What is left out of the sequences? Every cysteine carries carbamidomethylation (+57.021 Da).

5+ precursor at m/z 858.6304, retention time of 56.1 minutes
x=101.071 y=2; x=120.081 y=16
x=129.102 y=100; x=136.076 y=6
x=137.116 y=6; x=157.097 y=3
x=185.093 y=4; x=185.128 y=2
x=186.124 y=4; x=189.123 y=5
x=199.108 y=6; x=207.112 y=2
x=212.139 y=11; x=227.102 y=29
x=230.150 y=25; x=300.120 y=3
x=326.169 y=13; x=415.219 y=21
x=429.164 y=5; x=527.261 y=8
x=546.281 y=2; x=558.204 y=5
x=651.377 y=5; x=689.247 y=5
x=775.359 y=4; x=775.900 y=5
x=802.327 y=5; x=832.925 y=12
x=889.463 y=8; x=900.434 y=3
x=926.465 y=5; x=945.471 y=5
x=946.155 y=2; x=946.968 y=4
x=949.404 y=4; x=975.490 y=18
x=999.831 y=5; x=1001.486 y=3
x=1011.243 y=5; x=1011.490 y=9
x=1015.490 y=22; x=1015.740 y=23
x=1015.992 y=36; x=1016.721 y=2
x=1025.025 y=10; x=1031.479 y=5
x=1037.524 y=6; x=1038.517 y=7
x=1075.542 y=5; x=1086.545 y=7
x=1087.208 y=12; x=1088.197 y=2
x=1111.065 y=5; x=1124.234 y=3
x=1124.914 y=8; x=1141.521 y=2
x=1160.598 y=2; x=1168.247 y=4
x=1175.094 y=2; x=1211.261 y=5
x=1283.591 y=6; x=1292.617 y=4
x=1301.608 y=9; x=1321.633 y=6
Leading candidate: TKPSDEEMLFIYGHYKQATVGDINTERPGMLDFTGKAK picked at isotope +1 (90%)
Modified residues: none
Formula: C190H295N49O60S2
Calculated monoisotopic mass: 4287.0980 Da
Matched intensity: 50%
Bond coverage: 17 of 37
Species: Homo sapiens
Stretches of unproven order: T1-K2, P3-M8, H14-K16, T25-D32, F33-K38
Peak identities: 101.07 Imm-Q, 120.08 Imm-F, 129.10 y1-H2O, 136.08 Imm-Y, 199.11 b4-NH3 2+, 212.14 b2-H2O, 230.15 b2, 300.12 int. PSD, 558.20 int. PSDEE, 651.38 y6, 689.25 int. PSDEEM, 775.90 y14 2+, 832.93 y15 2+, 889.46 y16 2+, 926.47 y25 3+, 945.47 y26 3+, 946.97 y17 2+, 975.49 y18 2+, 999.83 y27 3+, 1025.03 y19 2+, 1031.48 b9, 1037.52 y28 3+, 1075.54 y20 2+, 1086.55 y29 3+, 1111.07 y21 2+, 1124.23 y30 3+, 1175.09 y22 2+

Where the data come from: The sample was sourced from Homo sapiens. SILAC-labelled cell lysates mixed, limited proteolysis with proteinase K followed by trypsin (double digestion) or trypsin only (single digestion); bottom-up LC-MS/MS on a Q Exactive, three technical injections per biological replicate. Proteolysis was carried out with trypsin. Fragmentation = HCD.